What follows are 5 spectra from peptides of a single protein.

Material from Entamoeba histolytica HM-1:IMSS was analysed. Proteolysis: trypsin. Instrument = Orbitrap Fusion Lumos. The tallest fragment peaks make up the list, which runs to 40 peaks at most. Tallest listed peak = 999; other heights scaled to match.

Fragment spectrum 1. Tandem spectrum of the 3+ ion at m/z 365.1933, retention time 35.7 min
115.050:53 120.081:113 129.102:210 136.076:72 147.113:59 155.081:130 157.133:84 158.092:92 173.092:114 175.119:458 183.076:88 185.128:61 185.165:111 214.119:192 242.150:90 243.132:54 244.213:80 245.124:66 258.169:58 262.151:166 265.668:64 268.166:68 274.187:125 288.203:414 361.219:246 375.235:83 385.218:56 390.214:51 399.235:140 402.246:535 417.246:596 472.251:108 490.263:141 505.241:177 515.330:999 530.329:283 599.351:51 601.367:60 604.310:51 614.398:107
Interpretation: KNFDVEVSR [99%]
Marked peaks: imm(F) 120.081, y_1-NH3+ 158.092, y_1+ 175.119, y_2-NH3+ 245.124, y_2+ 262.151, y_3+ 361.219, b_3+ 390.214, y_4-H2O+ 472.251, y_4+ 490.263, b_4+ 505.241, b_5+ 604.310

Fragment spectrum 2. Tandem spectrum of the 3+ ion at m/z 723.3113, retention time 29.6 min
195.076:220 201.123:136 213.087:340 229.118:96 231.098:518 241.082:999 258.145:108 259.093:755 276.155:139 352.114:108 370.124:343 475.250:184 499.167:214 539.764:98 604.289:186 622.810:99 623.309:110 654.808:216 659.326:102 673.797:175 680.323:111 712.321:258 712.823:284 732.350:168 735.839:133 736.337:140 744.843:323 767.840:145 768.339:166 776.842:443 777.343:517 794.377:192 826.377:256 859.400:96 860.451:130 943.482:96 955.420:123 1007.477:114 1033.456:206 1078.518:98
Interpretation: EEEEVEDTEAM[Oxidation]KQEAQEK [99%]
Marked peaks: internal-EV-CO 201.123, internal-EV 229.118, a_2+ 231.098, b_2-H2O+ 241.082, y_2-H2O+ 258.145, b_2+ 259.093, y_2+ 276.155, b_3-H2O+ 370.124, y_4+ 475.250, b_4-H2O+ 499.167, y_9++ 539.764, y_5+ 604.289, y_11-CH4SO++ 622.810, y_11-CH4SO++ M+1 623.309, y_11++ 654.808, y_12-CH4SO++ 680.323, y_12++ 712.321, y_12++ M+1 712.823, y_6+ 732.350, y_13-CH4SO++ 744.843, y_13-H2O++ 767.840, y_13-H2O++ M+1 768.339, y_13++ 776.842, y_13++ M+1 777.343, y_14-CH4SO++ 794.377, y_14++ 826.377, y_7+ 860.451, y_8-CH4SO+ 943.482, y_16++ 955.420, y_8+ 1007.477, y_9+ 1078.518

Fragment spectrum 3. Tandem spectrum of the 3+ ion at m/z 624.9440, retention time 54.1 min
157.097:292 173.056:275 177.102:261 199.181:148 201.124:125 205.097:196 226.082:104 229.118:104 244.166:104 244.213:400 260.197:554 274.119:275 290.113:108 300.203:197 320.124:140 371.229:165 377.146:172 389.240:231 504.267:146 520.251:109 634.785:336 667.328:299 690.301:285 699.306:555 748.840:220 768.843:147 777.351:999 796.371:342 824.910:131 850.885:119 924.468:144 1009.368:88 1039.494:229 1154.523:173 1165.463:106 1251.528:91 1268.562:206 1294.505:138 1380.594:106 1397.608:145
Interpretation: DGFGVENDDKEYDELK [99%]
Marked peaks: internal-GV 157.097, b_2+ 173.056, internal-GF-CO 177.102, internal-VE-CO 201.124, internal-GF 205.097, internal-VE 229.118, y_2+ 260.197, b_3+ 320.124, y_3-H2O+ 371.229, b_4+ 377.146, y_3+ 389.240, y_4+ 504.267, y_8++ 520.251, y_10++ 634.785, y_5+ 667.328, y_11-H2O++ 690.301, y_11++ 699.306, y_12++ 748.840, y_13-NH3++ 768.843, y_13++ 777.351, y_6+ 796.371, y_14++ 850.885, y_7+ 924.468, y_8+ 1039.494, y_9+ 1154.523, y_10-NH3+ 1251.528, y_10+ 1268.562, y_11+ 1397.608

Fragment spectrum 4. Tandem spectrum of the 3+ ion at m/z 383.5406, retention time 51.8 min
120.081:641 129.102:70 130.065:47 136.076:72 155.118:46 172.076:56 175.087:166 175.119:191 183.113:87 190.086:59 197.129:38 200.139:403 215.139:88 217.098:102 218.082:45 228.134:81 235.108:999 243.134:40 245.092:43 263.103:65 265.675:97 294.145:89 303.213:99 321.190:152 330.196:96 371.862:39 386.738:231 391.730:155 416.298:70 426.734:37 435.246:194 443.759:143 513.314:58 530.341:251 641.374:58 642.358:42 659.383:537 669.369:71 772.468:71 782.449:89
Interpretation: DFNLENIKR [99%]
Marked peaks: imm(F) 120.081, y_1+ 175.119, y_3-NH3++ 200.139, internal-LE-CO 215.139, internal-NL 228.134, a_2+ 235.108, internal-LE 243.134, b_2-H2O+ 245.092, b_2+ 263.103, y_4++ 265.675, y_2+ 303.213, y_5-H2O++ 321.190, y_5++ 330.196, y_6++ 386.738, y_3+ 416.298, y_7-NH3++ 435.246, y_7++ 443.759, y_4-NH3+ 513.314, y_4+ 530.341, y_5-H2O+ 641.374, y_5-NH3+ 642.358, y_5+ 659.383, y_6+ 772.468

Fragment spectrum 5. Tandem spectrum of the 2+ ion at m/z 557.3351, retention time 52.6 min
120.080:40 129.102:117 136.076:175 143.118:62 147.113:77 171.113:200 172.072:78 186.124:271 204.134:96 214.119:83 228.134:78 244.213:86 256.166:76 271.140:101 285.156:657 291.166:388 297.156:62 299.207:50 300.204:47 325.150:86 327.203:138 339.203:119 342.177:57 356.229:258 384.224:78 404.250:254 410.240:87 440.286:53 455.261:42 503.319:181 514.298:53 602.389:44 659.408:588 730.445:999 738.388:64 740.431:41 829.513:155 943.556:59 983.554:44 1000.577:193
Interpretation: LGNVAGVVISGK [99%]
Marked peaks: y_1-H2O+ 129.102, a_2+ 143.118, y_1+ 147.113, b_2+ 171.113, internal-GN 172.072, y_2-H2O+ 186.124, y_2+ 204.134, internal-NV 214.119, internal-VAG 228.134, internal-GVV 256.166, internal-GNV 271.140, b_3+ 285.156, y_3+ 291.166, internal-VAGV 327.203, internal-GNVA 342.177, a_4+ 356.229, b_4+ 384.224, y_4+ 404.250, b_5+ 455.261, y_5+ 503.319, y_6+ 602.389, y_7+ 659.408, y_8+ 730.445, y_9+ 829.513, y_10+ 943.556, y_11-NH3+ 983.554, y_11+ 1000.577

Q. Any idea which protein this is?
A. 90 kDa heat shock protein, putative (EHI_163480, C4M3S9).

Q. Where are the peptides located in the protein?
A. KNFDVEVSR (20-28), EEEEVEDTEAMKQEAQEK (228-245), DGFGVENDDKEYDELK (545-560), LGNVAGVVISGK (579-590), DFNLENIKR (611-619).

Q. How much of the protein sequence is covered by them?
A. The coverage comes to 64 of 711 residues, or 9%.